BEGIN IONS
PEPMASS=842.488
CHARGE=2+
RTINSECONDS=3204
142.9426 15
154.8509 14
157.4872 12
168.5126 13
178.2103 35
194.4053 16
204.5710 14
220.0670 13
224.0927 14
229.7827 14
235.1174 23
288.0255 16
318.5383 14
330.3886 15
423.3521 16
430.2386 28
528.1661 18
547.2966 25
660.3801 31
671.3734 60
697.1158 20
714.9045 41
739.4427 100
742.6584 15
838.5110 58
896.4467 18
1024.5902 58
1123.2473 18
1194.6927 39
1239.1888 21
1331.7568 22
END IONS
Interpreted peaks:
430.2386,y4
739.4427,y7 +PVL
838.5110,y8 +V
1024.5902,y9 +W
1194.6927,y11 +GL
1331.7568,y12 +H
714.9045,y13^2 +P
547.2966,b6
660.3801,b7 +L
235.1174,PH internal
Best match: AALPHGLWVPVLPGTR (confident, 99%)
Formula: C80H126N22O18; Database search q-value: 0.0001; Source protein: Decaprenylphosphoryl-beta-D-ribose oxidase (dprE1, A0R607); Protein positions: 103-118; Organism: Mycolicibacterium smegmatis; Residues the ladder does not order: A1-L3, P10-L12, P13-R16

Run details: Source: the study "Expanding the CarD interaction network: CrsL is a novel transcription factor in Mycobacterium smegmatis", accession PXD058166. The sample was obtained from Mycolicibacterium smegmatis. The sample: material: cells; genotype: ApeB-FLAG; treatment: anhydrotetracycline induction; dose: 10 ng/mL anhydrotetracycline; time: stationary phase (24 h); medium: Middlebrook 7H9 with 0.2% glycerol and 0.05% Tween 80; extract: anti-FLAG immunoprecipitation eluate. Protease: trypsin. Measured on Orbitrap Fusion Lumos (HCD).